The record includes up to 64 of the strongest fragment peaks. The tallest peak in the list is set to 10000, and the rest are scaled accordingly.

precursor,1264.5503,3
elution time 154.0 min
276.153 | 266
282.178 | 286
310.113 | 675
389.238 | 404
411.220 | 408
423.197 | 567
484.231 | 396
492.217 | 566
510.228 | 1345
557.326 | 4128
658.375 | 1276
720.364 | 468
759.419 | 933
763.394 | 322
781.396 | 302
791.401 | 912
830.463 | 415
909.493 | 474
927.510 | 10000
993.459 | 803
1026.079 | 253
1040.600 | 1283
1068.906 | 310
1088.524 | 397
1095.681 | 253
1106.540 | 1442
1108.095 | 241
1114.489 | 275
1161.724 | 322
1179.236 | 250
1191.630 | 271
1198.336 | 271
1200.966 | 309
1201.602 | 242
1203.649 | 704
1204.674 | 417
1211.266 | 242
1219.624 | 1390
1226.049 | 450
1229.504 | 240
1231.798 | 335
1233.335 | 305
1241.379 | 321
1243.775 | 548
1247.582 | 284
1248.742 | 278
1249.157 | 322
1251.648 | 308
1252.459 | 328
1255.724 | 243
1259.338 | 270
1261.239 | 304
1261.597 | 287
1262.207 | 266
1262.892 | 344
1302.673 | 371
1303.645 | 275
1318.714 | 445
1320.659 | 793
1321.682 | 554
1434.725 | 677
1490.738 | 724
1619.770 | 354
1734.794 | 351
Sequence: GHDLSPLASDILTNTS[+79.9663]GS[+79.9663]MDEGDDYLPATTPALEK
How sure: 55%
Other candidates: GHDLSPLASDILTNT[+79.9663]S[+79.9663]GSMDEGDDYLPATTPALEK, 25%; GHDLSPLASDILTNT[+79.9663]SGS[+79.9663]MDEGDDYLPATTPALEK, 20%
Too few site-determining ions to place the modification firmly.
Peak annotations under the best match: 276.153 y2, 282.178 internal-PLA, 310.113 b3, 389.238 y3, 411.220 internal-PALE, 423.197 b4, 492.217 b5-H2O, 510.228 b5, 557.326 y5, 658.375 y6, 720.364 b7, 759.419 y7, 791.401 b8, 830.463 y8, 909.493 y9-H2O, 927.510 y9, 993.459 b10, 1040.600 y10, 1088.524 b11-H2O, 1106.540 b11, 1191.630 a12, 1203.649 y11, 1219.624 b12, 1302.673 b13-H2O, 1434.725 b14, 1490.738 y14, 1619.770 y15, 1734.794 y16

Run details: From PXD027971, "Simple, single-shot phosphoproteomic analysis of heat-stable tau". Species in the dataset: Macaca mulatta and Rattus norvegicus. Heat-stable (boiled, high salt, beta-mercaptoethanol) brain lysate; DTT or TCEP reduction, iodoacetamide alkylation, trypsin digestion, C18 desalting; total or TiO2-enriched phosphopeptides; nanoAcquity C18 140 min gradient, Q Exactive Plus, top-20 DDA HCD. The sample: material: dorsolateral prefrontal cortex; time: 28.6 years of age; age group: aged; extract: heat-stable fraction, TiO2 phosphopeptide enrichment. The proteins had been digested by trypsin.